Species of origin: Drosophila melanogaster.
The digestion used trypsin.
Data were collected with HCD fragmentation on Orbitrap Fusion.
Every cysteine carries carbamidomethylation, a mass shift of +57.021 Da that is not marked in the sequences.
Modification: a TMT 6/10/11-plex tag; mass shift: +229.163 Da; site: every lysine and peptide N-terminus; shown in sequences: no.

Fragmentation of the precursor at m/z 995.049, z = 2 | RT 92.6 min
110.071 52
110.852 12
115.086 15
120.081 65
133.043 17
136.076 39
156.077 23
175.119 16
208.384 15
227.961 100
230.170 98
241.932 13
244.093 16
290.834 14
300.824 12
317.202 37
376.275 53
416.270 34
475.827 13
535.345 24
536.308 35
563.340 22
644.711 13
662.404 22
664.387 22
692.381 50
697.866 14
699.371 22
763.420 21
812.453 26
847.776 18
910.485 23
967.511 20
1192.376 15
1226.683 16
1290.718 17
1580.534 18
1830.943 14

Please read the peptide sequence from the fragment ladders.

The precursor is at m/z 995.049, its charge is 2+, and its neutral mass is 1988.083 Da.

y ladder as read from the C-terminus, with water plus a proton (19.018) as the base:
y1 376.275: +357.257 = K(+229.16)
y2 536.308: +160.033 = C(+57.02)
y3 699.371: +163.063 = Y
y4 812.453: +113.082 = L/I
y 1226.683: +414.230 = an unread stretch
Remainder from the last y ion to MH+: 762.41 = an unread stretch

b ladder as read from the N-terminus, with a proton (1.007) as the base:
b1 317.202: +316.195 = S with the terminal +229.16
b2 416.270: +99.068 = V
b3 563.340: +147.070 = F
b4 692.381: +129.041 = E
b5 763.420: +71.039 = A
b6 910.485: +147.065 = F
b7 967.511: +57.026 = G
b 1290.718: +323.207 = an unread stretch
Delta (MH+ - H2O - last b): 680.36 = an unread stretch

Across the two ladders, b 967.511 to the complement of y 812.453: 210.13 = a gap that fits L/I + P (order open)

Result: SVFEAFG<gap 210.13>LYCK, incomplete where a mass is shown. Each L may be isoleucine.

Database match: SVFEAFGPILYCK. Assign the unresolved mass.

The gap of 210.13 is PI, calculated 210.137.
Peptide mass: 1988.085 Da (calculated).

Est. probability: 0.99
Matched peaks: 120.081 [immonium F]; 133.043 [immonium C(cam)]; 136.076 [immonium Y]; 230.170 [tag ion]; 317.202 [b1]; 376.275 [y1]; 416.270 [b2]; 535.345 [a3]; 536.308 [y2]; 563.340 [b3]; 664.387 [a4]; 692.381 [b4]; 699.371 [y3]; 763.420 [b5]; 812.453 [y4]; 910.485 [b6]; 967.511 [b7]; 1226.683 [y8]; 1290.718 [b10]